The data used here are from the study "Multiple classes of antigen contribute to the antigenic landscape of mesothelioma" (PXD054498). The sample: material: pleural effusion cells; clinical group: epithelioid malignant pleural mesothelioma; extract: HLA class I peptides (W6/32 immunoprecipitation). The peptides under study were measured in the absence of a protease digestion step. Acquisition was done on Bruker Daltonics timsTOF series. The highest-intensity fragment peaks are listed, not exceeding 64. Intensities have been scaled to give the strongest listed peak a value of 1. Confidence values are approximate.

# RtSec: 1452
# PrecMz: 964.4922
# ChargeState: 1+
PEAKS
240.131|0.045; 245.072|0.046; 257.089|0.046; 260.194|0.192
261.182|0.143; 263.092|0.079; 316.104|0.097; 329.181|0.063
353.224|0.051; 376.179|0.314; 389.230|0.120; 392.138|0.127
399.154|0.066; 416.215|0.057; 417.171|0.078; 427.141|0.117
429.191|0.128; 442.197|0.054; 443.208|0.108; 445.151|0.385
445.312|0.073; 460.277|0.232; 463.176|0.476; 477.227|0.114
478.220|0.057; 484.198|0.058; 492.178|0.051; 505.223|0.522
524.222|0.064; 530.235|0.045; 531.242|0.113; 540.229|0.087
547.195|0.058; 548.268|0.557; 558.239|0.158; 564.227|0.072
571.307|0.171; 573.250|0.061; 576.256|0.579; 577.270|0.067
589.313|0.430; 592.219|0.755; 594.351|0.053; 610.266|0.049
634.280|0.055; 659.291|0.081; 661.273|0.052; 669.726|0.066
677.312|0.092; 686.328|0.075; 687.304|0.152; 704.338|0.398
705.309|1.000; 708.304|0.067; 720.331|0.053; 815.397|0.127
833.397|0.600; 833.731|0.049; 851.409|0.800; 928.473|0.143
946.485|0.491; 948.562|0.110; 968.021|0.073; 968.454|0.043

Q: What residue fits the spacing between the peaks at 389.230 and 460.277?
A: The match is alanine (A): gap 71.047, residue mass 71.037.

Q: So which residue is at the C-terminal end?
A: Leucine or isoleucine, symbol L/I.

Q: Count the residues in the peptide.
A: It has 8 residues.

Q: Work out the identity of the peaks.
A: 260.194 = y2 +KL, 389.230 = y3 +E, 460.277 = y4 +A, 589.313 = y5 +E, 704.338 = y6 +D, 851.409 = y7 +F, 376.179 = b3 +IFD, 505.223 = b4 +E, 576.256 = b5 +A, 705.309 = b6 +E, 833.397 = b7 +K, 571.307 = y5-H2O, 686.328 = y6-H2O, 558.239 = b5-H2O, 687.304 = b6-H2O, 815.397 = b7-H2O, 477.227 = a4, 548.268 = a5, 677.312 = a6, 946.485 = parent-H2O, 245.072 = int. DE, 329.181 = int. AEK, 392.138 = int. FDE, 445.151 = int. DEAE, 463.176 = int. FDEA

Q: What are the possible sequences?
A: IFDEAEKL (99%)

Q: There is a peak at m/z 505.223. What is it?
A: m/z 505.223 is labelled b4, which refers to the first 4 residues (IFDE), charge 1+.

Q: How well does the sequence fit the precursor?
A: Theoretical m/z 964.4986; mass error -6.6 ppm.